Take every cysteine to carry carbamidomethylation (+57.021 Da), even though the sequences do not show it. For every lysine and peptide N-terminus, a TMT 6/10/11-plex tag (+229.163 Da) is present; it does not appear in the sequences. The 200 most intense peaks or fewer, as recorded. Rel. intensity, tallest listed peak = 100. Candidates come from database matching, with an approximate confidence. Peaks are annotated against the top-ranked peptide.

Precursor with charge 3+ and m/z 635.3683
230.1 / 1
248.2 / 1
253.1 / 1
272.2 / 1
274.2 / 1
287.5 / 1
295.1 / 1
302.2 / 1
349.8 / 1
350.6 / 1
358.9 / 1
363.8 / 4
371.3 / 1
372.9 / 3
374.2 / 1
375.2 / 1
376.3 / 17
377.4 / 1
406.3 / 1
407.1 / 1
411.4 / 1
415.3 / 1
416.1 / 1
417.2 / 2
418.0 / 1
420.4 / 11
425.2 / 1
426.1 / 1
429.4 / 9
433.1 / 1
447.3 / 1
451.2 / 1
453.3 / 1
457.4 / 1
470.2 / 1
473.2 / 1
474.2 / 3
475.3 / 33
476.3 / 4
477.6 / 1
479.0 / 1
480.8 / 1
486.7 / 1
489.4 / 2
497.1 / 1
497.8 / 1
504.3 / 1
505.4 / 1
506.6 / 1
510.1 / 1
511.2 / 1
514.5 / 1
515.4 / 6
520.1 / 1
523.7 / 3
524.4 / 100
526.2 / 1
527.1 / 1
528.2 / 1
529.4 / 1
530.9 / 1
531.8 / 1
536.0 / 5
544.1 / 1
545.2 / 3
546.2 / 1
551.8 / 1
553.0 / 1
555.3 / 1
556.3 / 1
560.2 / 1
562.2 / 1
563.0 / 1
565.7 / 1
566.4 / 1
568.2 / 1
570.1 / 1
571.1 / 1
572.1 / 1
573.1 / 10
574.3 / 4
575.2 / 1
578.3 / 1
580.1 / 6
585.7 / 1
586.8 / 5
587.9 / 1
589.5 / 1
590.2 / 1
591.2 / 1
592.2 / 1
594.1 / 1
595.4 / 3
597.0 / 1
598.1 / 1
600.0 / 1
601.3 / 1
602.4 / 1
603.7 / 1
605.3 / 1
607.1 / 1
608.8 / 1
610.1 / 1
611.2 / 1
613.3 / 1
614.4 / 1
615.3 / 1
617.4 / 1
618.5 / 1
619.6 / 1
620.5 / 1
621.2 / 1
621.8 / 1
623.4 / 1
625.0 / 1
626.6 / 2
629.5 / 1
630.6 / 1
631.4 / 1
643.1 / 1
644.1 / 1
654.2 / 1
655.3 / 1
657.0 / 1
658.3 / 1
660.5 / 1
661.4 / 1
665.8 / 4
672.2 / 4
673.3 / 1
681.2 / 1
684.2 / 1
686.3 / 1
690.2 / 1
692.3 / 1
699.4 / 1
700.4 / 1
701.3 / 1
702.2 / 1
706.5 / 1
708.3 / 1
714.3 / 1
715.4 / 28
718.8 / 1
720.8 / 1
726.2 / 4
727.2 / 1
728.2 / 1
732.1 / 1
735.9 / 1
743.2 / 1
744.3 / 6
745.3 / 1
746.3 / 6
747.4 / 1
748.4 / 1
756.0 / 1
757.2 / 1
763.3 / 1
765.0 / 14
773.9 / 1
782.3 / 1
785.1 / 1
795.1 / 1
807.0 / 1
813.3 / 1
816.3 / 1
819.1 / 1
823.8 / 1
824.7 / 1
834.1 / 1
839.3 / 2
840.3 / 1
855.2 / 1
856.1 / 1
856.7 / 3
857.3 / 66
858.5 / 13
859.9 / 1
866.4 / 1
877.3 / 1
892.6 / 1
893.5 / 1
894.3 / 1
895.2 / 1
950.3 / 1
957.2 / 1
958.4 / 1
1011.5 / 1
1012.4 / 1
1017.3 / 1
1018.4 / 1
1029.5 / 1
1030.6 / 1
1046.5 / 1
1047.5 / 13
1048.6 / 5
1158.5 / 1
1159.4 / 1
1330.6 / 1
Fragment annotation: 376.3 -> y(1) | 475.3 -> y(2) | 746.3 -> y(5) | 1047.5 -> y(8) | 524.4 -> y(8)++ | 744.3 -> b(5) | 857.3 -> b(6) | 429.4 -> b(6)++ | 665.8 -> b(11)++ | 715.4 -> b(12)++ | 765.0 -> b(13)++ | 515.4 -> y(8)-H2O++ | 726.2 -> b(5)-H2O | 420.4 -> b(6)-H2O++ | 377.4 -> y(1) 13C | 476.3 -> y(2) 13C | 727.2 -> b(5)-H2O 13C | 745.3 -> b(5) 13C | 747.4 -> y(5) 13C | 858.5 -> b(6) 13C | 1048.6 -> y(8) 13C
Hits:
1. AEVNTIPGFDGVVK, 0.99
Elemental formula: C81[13C]8H144N18[15N]2O25
Error: +0.5 ppm
Backbone bonds with an ion: 6 of 13
Precursor neutral mass: 1903.083 Da
Order taken from the database: A1-T5, P7-F9, D10-G11

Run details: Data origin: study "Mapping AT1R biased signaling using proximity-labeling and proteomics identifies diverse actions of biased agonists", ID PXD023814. Sample: Homo sapiens. Sample details: material: cells (streptavidin-enriched proximity-labeled proteins); genotype: doxycycline-inducible AT1R-APEX overexpression; extract: biotin-streptavidin enrichment; method: TMT multiplexed labeling, Orbitrap. Enzymatic digestion was performed using trypsin. Fragmentation used: CID. Low-resolution MS/MS; allow 0.5 m/z on fragment masses.